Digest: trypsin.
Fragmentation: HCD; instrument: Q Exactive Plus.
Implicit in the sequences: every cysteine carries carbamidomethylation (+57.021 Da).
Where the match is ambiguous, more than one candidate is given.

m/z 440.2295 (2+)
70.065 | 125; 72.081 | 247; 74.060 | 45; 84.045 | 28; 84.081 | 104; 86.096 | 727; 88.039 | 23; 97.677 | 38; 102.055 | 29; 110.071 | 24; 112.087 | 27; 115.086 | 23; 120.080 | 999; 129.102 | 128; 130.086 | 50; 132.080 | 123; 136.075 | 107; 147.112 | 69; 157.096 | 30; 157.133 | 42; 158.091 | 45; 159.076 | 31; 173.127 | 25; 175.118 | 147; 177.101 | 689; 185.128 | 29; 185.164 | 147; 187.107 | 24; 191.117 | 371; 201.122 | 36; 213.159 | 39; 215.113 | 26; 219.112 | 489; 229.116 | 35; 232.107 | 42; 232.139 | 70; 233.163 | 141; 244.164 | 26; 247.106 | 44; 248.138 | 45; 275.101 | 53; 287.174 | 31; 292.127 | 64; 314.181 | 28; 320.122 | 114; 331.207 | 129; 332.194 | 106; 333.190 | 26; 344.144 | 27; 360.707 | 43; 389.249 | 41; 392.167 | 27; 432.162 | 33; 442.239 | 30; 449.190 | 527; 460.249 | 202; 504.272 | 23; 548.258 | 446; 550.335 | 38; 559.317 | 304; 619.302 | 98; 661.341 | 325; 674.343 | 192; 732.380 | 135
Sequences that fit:
* FALVGCGR (0.99)
Matched intensity: 61%; Bonds covered: 7 of 7; Neutral mass: 878.444 Da
Annotated peaks:
y1	175.118
y2	232.139
y3	392.167
y4	449.190
y5	548.258
y6	661.341
y7	732.380
b2	219.112
b3	332.194
y1-NH3	158.091
y2-NH3	215.113
y4-NH3	432.162
b3-H2O	314.181
a2	191.117
int. VG-CO	129.102
int. VG	157.096
int. AL-CO	157.133
int. AL	185.128
int. LV-CO	185.164
int. LV	213.159
Imm-V	72.081
Imm-L/I	86.096
Imm-R-NH3	112.087
Imm-F	120.080